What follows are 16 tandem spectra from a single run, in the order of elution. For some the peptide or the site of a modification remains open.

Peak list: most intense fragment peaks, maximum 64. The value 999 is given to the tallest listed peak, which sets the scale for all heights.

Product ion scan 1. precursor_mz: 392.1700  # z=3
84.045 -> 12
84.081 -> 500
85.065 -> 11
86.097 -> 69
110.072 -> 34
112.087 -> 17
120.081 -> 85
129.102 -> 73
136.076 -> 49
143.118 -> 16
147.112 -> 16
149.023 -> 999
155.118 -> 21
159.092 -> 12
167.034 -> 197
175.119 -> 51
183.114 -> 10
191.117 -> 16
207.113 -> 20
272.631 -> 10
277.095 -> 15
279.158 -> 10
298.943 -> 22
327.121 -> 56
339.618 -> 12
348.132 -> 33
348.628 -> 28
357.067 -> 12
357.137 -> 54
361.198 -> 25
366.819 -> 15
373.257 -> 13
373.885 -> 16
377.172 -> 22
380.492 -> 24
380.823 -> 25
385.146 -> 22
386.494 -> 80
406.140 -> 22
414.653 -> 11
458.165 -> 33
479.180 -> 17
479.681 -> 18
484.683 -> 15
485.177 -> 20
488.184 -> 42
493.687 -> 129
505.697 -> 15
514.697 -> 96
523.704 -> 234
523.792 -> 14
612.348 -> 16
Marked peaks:
ion	m/z
y1 +R	175.119
y2 +W	361.198
y6²⁺	414.653
y7²⁺ +F	488.184
y8²⁺ +A	523.704
y6-NH3²⁺	406.140
y7-H2O²⁺	479.180
y8-H2O²⁺	514.697
b2-NH3	183.114
prec-NH3³⁺	386.494
Imm-E-H2O	84.045
Imm-K-NH3	84.081
Imm-R-NH3	112.087
Imm-F	120.081
Imm-W	159.092
y7-H2O²⁺ iso1	479.681
Possible identities:
- KAFDQGEWR with a calcium ion in place of two protons (+37.947 Da); the site is not settled 90%
Source protein: Aldehyde dehydrogenase (BATR1942_08325, A0ABM5LXD2) | Species: Bacillus atrophaeus | Neutral mass: 1173.488 Da

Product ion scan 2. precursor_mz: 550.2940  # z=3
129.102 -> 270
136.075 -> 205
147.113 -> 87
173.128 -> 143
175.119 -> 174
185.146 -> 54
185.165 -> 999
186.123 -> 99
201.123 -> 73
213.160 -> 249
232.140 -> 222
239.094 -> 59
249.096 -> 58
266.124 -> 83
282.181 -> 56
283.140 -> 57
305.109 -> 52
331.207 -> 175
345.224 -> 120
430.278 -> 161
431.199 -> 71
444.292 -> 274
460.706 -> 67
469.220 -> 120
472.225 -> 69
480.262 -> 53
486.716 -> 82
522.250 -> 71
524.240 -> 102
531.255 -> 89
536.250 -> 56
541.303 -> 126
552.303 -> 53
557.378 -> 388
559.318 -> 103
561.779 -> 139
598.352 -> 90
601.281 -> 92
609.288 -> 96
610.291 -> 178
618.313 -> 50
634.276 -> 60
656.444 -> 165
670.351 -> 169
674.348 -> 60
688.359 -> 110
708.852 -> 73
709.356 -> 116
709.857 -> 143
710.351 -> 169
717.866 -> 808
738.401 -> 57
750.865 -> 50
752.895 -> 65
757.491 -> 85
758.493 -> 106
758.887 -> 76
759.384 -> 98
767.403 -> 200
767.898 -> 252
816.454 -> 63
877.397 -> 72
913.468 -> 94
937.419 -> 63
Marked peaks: none
Possible identities: no peptide assigned
Neutral mass: 1647.860 Da

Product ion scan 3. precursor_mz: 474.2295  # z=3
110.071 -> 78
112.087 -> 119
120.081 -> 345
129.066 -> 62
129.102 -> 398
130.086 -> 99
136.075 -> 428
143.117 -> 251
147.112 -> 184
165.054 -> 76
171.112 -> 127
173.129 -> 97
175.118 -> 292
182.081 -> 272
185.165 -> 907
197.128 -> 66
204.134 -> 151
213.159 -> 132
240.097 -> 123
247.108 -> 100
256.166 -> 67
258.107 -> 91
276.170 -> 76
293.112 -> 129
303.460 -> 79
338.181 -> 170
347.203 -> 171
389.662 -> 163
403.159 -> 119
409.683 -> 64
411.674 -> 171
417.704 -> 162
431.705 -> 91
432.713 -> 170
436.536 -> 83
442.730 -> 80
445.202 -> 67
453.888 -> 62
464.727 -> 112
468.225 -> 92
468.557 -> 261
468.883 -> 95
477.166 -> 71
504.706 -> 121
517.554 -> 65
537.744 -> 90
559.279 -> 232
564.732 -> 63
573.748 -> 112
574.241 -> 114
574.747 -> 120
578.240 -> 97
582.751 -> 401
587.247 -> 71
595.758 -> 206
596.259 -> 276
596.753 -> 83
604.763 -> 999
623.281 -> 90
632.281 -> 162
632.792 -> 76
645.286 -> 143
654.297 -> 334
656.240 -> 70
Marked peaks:
ion	m/z
y1 +R	175.118
y3 +AT	347.203
y5 +PD	559.279
y9²⁺	504.706
y11²⁺ +SI	604.763
y12²⁺ +V	654.297
y12³⁺	436.536
b2 +LV	213.159
y4-NH3	445.202
y11-H2O²⁺	595.758
y12-H2O²⁺	645.286
a2	185.165
prec-H2O³⁺	468.225
prec-NH3³⁺	468.557
Imm-R-NH3	112.087
y11-H2O²⁺ iso1	596.259
Possible identities:
- LVSIGEPQPDATR, carrying a calcium ion in place of two protons (+37.947 Da) at an undetermined site 90%
Source protein: Pyruvate carboxylase (BATR1942_05205, A0ABM5LVT0) | Species: Bacillus atrophaeus | Neutral mass: 1419.667 Da

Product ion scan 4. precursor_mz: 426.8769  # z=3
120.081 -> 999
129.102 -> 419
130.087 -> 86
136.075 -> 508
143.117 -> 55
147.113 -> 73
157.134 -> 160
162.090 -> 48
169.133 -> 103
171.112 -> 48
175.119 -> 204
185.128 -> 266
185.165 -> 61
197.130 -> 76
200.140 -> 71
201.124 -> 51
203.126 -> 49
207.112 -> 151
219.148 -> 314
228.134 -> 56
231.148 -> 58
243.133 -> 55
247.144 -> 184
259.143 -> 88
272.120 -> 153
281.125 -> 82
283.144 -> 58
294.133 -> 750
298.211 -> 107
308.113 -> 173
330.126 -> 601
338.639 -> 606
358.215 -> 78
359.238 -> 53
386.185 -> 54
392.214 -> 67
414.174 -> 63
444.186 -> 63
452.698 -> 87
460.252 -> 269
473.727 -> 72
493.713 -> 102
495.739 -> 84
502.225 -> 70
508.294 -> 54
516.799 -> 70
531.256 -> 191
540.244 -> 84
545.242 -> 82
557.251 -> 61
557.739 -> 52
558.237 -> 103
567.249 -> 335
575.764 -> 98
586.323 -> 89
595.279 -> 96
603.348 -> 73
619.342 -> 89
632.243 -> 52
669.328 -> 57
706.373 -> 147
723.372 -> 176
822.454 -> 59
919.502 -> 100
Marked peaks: none
Possible identities: no peptide assigned
Neutral mass: 1277.609 Da

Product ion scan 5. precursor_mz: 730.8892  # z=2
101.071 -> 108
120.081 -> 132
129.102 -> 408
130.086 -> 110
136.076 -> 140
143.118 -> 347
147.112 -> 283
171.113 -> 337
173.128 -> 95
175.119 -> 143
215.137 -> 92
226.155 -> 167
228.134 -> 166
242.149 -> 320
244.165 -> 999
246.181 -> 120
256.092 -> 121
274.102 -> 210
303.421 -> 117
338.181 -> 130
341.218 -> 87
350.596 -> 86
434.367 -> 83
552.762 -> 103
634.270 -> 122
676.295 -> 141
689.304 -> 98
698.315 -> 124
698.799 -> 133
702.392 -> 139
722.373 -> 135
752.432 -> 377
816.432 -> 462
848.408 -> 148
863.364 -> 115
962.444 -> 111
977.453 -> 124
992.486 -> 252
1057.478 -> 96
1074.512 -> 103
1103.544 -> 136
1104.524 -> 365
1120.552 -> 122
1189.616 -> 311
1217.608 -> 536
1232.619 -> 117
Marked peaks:
ion	m/z
y1 +K	147.112
y2 +P	244.165
y8	992.486
y9 +Q	1120.552
b2 +VA	171.113
b3 +A	242.149
b4 +V	341.218
b8	848.408
b10 +QQ	1104.524
b11 +L	1217.608
y1-H2O	129.102
y1-NH3	130.086
y2-H2O	226.155
y9-NH3	1103.544
a2	143.118
a11	1189.616
prec-NH3²⁺	722.373
VQ internal	228.134
Imm-Q	101.071
Possible identities:
- VAAVQIEDQQLPK with a sodium ion in place of a proton (+21.982 Da); the site is not settled 90%
Source protein: Methylisocitrate lyase (BATR1942_10365, A0ABM5LYM6) | Species: Bacillus atrophaeus | Neutral mass: 1459.764 Da

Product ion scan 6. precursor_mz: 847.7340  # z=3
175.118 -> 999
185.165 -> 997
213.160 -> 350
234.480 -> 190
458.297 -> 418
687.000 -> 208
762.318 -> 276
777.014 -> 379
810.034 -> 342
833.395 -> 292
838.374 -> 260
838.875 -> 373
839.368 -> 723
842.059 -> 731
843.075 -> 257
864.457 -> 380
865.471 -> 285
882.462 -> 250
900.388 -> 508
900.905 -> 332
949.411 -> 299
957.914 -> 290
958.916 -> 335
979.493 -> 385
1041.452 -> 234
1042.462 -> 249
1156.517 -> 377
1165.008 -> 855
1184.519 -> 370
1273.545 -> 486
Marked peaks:
ion	m/z
y1 +R	175.118
y7	864.457
y8 +D	979.493
y15²⁺	900.388
y16²⁺ +D	957.914
y20²⁺	1165.008
y20³⁺	777.014
y21³⁺ +V	810.034
b2 +LV	213.160
y16-NH3²⁺	949.411
y18-NH3²⁺	1041.452
y20-NH3²⁺	1156.517
a2	185.165
prec-NH3³⁺	842.059
Possible identities:
- LVTEALDNNPQSIEDFKNGKDR + a calcium ion in place of two protons (+37.947 Da) (site open) 40%
Neutral mass: 2540.180 Da

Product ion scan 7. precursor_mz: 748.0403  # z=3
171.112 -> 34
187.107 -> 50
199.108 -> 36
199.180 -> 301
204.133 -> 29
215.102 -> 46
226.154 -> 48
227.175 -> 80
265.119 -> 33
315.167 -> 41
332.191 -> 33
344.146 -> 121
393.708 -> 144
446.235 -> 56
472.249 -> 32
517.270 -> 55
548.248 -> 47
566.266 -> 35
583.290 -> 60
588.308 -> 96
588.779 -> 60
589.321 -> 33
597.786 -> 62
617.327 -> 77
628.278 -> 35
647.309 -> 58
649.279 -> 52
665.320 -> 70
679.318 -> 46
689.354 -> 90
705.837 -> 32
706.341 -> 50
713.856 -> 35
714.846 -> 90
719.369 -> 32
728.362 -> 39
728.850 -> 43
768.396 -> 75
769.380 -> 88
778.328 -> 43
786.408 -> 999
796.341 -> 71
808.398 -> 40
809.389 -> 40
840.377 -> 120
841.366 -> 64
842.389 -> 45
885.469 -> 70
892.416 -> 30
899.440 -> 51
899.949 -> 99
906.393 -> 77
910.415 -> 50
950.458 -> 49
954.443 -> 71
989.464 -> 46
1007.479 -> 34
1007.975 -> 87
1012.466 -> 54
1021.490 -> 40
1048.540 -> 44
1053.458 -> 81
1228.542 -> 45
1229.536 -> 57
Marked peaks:
ion	m/z
y2 +GK	204.133
y3 +Q	332.191
y4 +N	446.235
y5 +A	517.270
y6 +A	588.308
y7 +T	689.354
y8 +P	786.408
y8²⁺	393.708
y9 +V	885.469
y10 +Y	1048.540
y12²⁺ +KE(al)	665.320
y13²⁺ +P	713.856
b2 +LI	227.175
b10²⁺	597.786
b11²⁺ +Y	679.318
b12²⁺ +V	728.850
y2-NH3	187.107
y3-NH3	315.167
y8-H2O	768.396
y8-NH3	769.380
b10-H2O²⁺	588.779
a2	199.180
TP-CO internal	171.112
TP internal	199.108
PK internal	226.154
Possible identities:
- LIDTPEFPKEYVPTAANQGK with an aluminium ion in place of three protons (+23.958 Da); the site is not settled 90%
Source protein: Oxidoreductase (BATR1942_16265, A0ABM5M227) | Species: Bacillus atrophaeus | Neutral mass: 2241.099 Da

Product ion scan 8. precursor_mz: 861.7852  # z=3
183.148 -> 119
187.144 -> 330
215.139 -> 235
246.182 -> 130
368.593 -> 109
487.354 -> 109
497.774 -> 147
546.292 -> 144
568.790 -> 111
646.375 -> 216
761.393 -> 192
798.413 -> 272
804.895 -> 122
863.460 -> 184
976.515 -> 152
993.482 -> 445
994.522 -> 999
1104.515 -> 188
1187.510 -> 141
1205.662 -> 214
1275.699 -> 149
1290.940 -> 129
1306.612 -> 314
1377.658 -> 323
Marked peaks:
ion	m/z
y2 +VK	246.182
y6	646.375
y7 +D	761.393
y9 +MT	993.482
y12 +GQQ	1306.612
y13 +A	1377.658
b2 +TL	215.139
b10	994.522
b10²⁺	497.774
b11²⁺ +P	546.292
b13 +IA	1275.699
y10-NH3	1104.515
b10-H2O	976.515
a2	187.144
Possible identities:
- TLIASHIGSNPIAGQQMTDGTLEVK selected as M+2 90%
Source protein: Acetate CoA-transferase, subunit A (BATR1942_08585, A0ABN3ZAF4) | Species: Bacillus atrophaeus | Neutral mass: 2582.334 Da (M+2 peak)

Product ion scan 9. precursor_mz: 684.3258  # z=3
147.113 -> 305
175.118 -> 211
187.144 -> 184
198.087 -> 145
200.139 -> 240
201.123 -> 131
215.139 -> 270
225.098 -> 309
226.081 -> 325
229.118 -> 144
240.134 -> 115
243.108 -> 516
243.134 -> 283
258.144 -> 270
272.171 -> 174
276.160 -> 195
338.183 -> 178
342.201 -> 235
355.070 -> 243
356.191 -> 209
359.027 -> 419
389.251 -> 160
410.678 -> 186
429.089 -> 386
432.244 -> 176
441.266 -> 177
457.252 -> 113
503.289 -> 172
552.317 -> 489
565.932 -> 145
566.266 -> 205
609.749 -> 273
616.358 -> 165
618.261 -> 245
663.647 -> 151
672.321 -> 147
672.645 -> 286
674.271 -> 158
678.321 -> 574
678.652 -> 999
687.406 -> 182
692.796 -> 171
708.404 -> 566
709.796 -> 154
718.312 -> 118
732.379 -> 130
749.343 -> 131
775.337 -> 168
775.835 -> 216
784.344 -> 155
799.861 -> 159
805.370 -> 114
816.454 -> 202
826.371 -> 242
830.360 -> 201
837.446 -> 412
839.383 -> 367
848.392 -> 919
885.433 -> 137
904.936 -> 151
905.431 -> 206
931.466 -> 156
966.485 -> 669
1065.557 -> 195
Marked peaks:
ion	m/z
y1 +K	147.113
y2 +E	276.160
y4 +GV	432.244
y5 +A	503.289
y6 +L	616.358
y7 +A	687.406
y8 +E	816.454
y13²⁺	692.796
y14²⁺ +I	749.343
y15²⁺ +T	799.861
y16²⁺ +P	848.392
y16³⁺	565.932
y17²⁺ +L	904.936
b2 +QN	243.108
b3 +L	356.191
y2-H2O	258.144
y16-H2O²⁺	839.383
b2-H2O	225.098
b2-NH3	226.081
b3-H2O	338.183
prec-H2O³⁺	678.321
prec-NH3³⁺	678.652
TI-CO internal	187.144
ID-CO internal	201.123
TI internal	215.139
ID internal	229.118
y16³⁺ iso1	566.266
y17²⁺ iso1	905.431
Possible identities:
- QNLPTIDQTADEALAGVEK + a calcium ion in place of two protons (+37.947 Da) (site open) 90%
Source protein: Transketolase (BATR1942_06975, A0ABM5LWU4) | Species: Bacillus atrophaeus | Neutral mass: 2049.956 Da

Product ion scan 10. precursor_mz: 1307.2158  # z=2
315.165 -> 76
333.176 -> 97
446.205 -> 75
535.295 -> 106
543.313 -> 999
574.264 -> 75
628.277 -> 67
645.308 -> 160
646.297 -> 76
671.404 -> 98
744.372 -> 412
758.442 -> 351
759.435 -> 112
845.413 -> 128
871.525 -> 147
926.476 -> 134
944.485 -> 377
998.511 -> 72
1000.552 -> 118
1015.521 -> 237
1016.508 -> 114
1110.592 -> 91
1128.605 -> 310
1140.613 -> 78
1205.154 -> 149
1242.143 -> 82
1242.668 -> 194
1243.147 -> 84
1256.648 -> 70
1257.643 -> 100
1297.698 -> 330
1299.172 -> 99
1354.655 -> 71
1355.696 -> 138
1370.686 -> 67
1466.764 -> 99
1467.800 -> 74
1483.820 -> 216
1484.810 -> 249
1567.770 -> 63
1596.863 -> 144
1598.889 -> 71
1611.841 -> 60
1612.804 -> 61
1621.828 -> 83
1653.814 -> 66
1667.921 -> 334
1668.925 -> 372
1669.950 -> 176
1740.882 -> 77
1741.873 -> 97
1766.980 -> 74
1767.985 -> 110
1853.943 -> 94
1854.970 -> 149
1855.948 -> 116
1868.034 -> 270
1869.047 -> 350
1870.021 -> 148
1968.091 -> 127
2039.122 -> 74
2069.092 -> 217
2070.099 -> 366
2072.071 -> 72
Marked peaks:
ion	m/z
y3 +EGK	333.176
y5 +PI	543.313
y6 +K	671.404
y7 +S	758.442
y8 +I	871.525
y9 +E	1000.552
y14	1596.863
y15 +A	1667.921
y16 +V	1766.980
y17 +T	1868.034
y23²⁺	1242.143
b4	446.205
b5 +Q	574.264
b6 +A	645.308
b7 +V	744.372
b8 +T	845.413
b9 +V	944.485
b10 +A	1015.521
b11 +I	1128.605
b12 +Q	1256.648
b13 +N	1370.686
b14 +L	1483.820
b15 +Q	1611.841
b16 +E	1740.882
b17 +I	1853.943
b19 +SK	2069.092
y3-H2O	315.165
y22-NH3²⁺	1205.154
b6-NH3	628.277
b9-H2O	926.476
b10-NH3	998.511
b11-H2O	1110.592
b14-NH3	1466.764
prec-NH3²⁺	1297.698
b12 iso1	1257.643
b14 iso1	1484.810
y15 iso1	1668.925
b16 iso1	1741.873
y16 iso1	1767.985
y17 iso1	1869.047
b19 iso1	2070.099
Possible identities:
- KGMEQAVTVAIQNLQEISKPIEGK selected as M+2 99%
Source protein: Chaperonin GroEL (groEL, A0ABM5LTA9) | Species: Bacillus atrophaeus | Neutral mass: 2612.417 Da (M+2 peak)

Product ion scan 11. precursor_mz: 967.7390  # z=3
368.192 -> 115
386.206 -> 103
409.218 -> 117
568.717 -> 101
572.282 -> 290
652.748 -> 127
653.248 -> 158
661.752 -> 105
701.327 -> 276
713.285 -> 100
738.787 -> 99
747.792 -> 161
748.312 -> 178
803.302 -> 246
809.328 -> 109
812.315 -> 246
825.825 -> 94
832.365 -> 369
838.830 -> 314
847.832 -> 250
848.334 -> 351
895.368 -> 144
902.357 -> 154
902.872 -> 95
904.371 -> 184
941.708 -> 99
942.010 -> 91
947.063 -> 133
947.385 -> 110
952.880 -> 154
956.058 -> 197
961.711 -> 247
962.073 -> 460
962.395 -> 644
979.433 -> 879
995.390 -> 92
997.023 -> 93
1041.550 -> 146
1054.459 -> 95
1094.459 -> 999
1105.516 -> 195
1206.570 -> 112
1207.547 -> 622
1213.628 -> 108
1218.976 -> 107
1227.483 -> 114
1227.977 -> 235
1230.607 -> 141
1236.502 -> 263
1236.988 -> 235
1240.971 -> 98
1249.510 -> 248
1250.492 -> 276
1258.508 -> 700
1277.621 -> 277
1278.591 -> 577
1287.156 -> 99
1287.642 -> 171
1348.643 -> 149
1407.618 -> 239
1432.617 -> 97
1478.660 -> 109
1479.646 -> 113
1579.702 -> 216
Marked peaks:
ion	m/z
y3 +YAR	409.218
y4 +Y	572.282
y5 +E	701.327
y6 +M	832.365
y7 +F	979.433
y8 +D	1094.459
y9 +I	1207.547
y10 +A	1278.591
y11 +E	1407.618
y12 +A	1478.660
y13 +T	1579.702
y17²⁺	995.390
y21²⁺	1258.508
b4	386.206
b10²⁺	568.717
b12²⁺ +AD	661.752
b14²⁺ +TA	747.792
b15²⁺ +E	812.315
b16²⁺ +A	847.832
b17²⁺ +I	904.371
y7-NH3	962.395
y21-H2O²⁺	1249.510
b4-H2O	368.192
b12-H2O²⁺	652.748
b12-NH3²⁺	653.248
b14-H2O²⁺	738.787
b15-H2O²⁺	803.302
b16-H2O²⁺	838.830
b17-H2O²⁺	895.368
b18-H2O²⁺	952.880
prec-NH3³⁺	962.073
b16²⁺ iso1	848.334
Possible identities:
- EAGKPWNEADADTAEAIDFMEYYAR, carrying a calcium ion in place of two protons (+37.947 Da) at an undetermined site 90%
Source protein: 1-pyrroline-5-carboxylate dehydrogenase (rocA, A0ABM5M4L2) | Species: Bacillus atrophaeus | Neutral mass: 2900.195 Da

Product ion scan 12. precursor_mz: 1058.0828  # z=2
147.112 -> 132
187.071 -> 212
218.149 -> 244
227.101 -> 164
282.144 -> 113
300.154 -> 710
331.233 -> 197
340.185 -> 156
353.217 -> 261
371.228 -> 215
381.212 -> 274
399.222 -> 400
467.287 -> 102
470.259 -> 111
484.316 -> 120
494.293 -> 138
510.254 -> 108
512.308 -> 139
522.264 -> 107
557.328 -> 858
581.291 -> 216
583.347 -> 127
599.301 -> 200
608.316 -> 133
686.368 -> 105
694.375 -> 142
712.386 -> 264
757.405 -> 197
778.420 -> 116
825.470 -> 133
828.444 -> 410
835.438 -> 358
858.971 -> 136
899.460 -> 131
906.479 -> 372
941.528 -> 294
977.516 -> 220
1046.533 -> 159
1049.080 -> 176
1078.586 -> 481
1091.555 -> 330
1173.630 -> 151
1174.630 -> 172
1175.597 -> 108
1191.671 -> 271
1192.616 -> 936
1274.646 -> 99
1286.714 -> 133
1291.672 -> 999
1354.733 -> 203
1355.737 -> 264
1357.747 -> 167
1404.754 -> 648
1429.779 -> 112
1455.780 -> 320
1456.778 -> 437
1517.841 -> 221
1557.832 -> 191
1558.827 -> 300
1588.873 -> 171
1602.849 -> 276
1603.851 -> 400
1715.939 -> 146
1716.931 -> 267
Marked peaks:
ion	m/z
y1 +K	147.112
y2 +A	218.149
y3 +L	331.233
y5 +PE	557.328
y6 +E	686.368
y7 +A	757.405
y8 +A	828.444
y9 +L	941.528
y10 +H	1078.586
y11 +L	1191.671
y12 +Y	1354.733
y13 +T	1455.780
y14 +F	1602.849
y15 +L	1715.939
b2 +EG	187.071
b3 +L	300.154
b4 +V	399.222
b5 +L	512.308
b10	1173.630
b11 +L	1286.714
b12 +A	1357.747
b14 +AE	1557.832
b3-H2O	282.144
b4-H2O	381.212
b5-H2O	494.293
a4	371.228
EP internal	227.101
PEL internal	340.185
b10 iso1	1174.630
y12 iso1	1355.737
y13 iso1	1456.778
b14 iso1	1558.827
y14 iso1	1603.851
y15 iso1	1716.931
Possible identities:
- EGLVLFTYLHLAAEPELAK selected as M+1 99%
Source protein: Alanine dehydrogenase (BATR1942_13785, A0ABM5M0W5) | Species: Bacillus atrophaeus | Neutral mass: 2114.151 Da (M+1 peak)

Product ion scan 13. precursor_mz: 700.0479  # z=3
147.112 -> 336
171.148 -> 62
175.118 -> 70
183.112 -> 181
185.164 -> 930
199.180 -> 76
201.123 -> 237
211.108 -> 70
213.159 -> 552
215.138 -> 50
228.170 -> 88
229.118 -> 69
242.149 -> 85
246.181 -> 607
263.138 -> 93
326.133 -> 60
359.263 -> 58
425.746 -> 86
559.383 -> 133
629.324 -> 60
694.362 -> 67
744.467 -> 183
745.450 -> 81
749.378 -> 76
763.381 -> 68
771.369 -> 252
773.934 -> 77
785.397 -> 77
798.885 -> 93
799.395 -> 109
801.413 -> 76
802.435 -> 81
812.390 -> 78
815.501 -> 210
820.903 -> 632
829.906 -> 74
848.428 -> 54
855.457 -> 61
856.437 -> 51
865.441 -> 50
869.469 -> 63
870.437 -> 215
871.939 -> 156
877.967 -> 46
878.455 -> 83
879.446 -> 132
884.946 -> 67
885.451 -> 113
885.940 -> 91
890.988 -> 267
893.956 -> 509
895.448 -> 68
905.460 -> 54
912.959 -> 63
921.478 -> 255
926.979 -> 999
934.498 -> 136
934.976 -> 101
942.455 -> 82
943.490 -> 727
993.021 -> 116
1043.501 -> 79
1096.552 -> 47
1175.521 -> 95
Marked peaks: none
Possible identities: none found
Neutral mass: 2097.122 Da

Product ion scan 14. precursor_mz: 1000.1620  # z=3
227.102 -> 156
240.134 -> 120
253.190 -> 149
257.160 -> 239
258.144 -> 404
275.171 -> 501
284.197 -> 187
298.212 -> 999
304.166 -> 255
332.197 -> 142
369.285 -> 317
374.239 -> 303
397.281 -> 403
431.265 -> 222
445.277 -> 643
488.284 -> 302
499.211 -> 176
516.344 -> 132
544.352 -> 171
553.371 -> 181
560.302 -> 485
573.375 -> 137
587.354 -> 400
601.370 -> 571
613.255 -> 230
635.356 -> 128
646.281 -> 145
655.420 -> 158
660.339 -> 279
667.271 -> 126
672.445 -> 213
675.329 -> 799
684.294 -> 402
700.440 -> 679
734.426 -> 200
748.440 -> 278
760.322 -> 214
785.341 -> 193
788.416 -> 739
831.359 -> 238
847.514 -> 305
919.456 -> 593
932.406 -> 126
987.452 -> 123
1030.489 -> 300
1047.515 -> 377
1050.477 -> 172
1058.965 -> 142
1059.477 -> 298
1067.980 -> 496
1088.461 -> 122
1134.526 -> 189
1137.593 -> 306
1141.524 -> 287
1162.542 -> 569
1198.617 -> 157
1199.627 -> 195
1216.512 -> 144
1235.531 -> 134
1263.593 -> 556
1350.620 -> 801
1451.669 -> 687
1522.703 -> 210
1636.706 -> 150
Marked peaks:
ion	m/z
y2 +QK	275.171
y3 +V	374.239
y4 +A	445.277
y5 +D	560.302
y6 +D	675.329
y7 +L	788.416
y8 +M	919.456
y9 +Q	1047.515
y10 +D	1162.542
y11 +T	1263.593
y12 +S	1350.620
y13 +T	1451.669
y14 +A	1522.703
b3 +LAL	298.212
b4 +V	397.281
b5 +F	544.352
b6 +G	601.370
b7 +V	700.440
b8 +F	847.514
y2-H2O	257.160
y2-NH3	258.144
y9-NH3	1030.489
a4	369.285
a6	573.375
a7	672.445
ALV internal	284.197
VFG internal	304.166
ALVF internal	431.265
Possible identities:
- LALVFGVFP(ox)ESGQNATSTDQMLDDAVQK selected as M+1 90%
Source protein: Pyruvate kinase (BATR1942_12375, A0ABM5M011) | Species: Bacillus atrophaeus | Neutral mass: 2997.464 Da (M+1 peak)

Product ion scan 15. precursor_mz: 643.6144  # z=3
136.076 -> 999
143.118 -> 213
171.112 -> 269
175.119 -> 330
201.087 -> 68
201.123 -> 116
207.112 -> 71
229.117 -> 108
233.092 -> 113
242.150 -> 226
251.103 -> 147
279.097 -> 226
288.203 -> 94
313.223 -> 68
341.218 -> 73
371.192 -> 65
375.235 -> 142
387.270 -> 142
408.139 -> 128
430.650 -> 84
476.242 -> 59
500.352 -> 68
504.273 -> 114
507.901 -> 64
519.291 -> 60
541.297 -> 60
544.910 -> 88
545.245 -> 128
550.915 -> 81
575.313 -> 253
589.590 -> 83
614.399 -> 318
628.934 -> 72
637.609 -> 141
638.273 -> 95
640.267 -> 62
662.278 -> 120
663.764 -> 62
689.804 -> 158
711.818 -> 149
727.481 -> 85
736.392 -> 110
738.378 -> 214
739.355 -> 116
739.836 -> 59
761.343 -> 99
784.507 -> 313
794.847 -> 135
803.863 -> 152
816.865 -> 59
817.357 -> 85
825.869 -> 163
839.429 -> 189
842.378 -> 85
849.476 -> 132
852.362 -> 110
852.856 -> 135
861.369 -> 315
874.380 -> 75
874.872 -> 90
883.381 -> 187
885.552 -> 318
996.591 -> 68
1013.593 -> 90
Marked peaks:
ion	m/z
y1 +R	175.119
y2 +L	288.203
y3 +S	375.235
y4 +E	504.273
y5 +A	575.313
y6 +Y	738.378
y7 +T	839.429
y11²⁺	662.278
y12²⁺ +V	711.818
y13²⁺ +V	761.343
y13³⁺	507.901
y14²⁺ +E	825.869
y14³⁺	550.915
y15²⁺ +D	883.381
b2 +YD	279.097
b3 +E	408.139
y14-H2O²⁺	816.865
y14-NH3²⁺	817.357
y15-H2O²⁺	874.380
y15-NH3²⁺	874.872
a2	251.103
prec-H2O³⁺	637.609
AE internal	201.087
VT internal	201.123
EV internal	229.117
Imm-Y	136.076
Possible identities:
- YDEVVSEMVTYAESLR + a calcium ion in place of two protons (+37.947 Da) (site open) 90%
Source protein: Aldehyde dehydrogenase (BATR1942_08325, A0ABM5LXD2) | Species: Bacillus atrophaeus | Neutral mass: 1927.821 Da

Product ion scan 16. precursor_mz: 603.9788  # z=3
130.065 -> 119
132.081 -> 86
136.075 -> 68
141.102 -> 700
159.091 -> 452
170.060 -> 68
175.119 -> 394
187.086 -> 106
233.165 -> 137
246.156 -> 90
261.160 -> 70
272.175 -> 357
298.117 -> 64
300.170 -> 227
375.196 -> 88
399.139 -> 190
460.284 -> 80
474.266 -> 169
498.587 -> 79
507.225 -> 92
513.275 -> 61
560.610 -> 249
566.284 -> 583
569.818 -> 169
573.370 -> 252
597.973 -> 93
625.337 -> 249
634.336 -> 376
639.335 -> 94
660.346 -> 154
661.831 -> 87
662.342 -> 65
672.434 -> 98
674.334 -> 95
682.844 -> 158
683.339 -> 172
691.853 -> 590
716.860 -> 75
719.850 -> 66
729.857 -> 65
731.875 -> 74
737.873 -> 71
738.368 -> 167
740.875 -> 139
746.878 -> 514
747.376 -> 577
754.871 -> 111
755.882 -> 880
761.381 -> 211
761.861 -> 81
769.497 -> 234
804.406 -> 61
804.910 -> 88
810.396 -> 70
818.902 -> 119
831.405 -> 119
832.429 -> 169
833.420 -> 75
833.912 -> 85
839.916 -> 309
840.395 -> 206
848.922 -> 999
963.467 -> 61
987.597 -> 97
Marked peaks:
ion	m/z
y1 +R	175.119
y4 +SVV	460.284
y5 +L	573.370
y6 +V	672.434
y7 +P	769.497
y9 +FA	987.597
y11²⁺ +E(ca)I	634.336
y12²⁺ +D	691.853
y13²⁺ +Q	755.882
y14²⁺ +W	848.922
y14³⁺	566.284
b2 +IW	300.170
y11-H2O²⁺	625.337
y12-H2O²⁺	682.844
y12-NH3²⁺	683.339
y13-H2O²⁺	746.878
y13-NH3²⁺	747.376
y14-H2O²⁺	839.916
a2	272.175
prec-H2O³⁺	597.973
IF-CO internal	233.165
IF internal	261.160
Imm-W	159.091
Possible identities:
- IWQDEIFAPVLSVVR and a calcium ion in place of two protons (+37.947 Da), position not fixed by the fragments 90%
Source protein: Malonate-semialdehyde dehydrogenase (iolA, A0ABN3Z6U2) | Species: Bacillus atrophaeus | Neutral mass: 1808.915 Da

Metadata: The specimen is from Bacillus atrophaeus ATCC 9372. Sample details: strain: ATCC 9372; material: spores; extract: SDS-PAGE single band, trypsin digest. Digested with trypsin. Run on Q Exactive HF.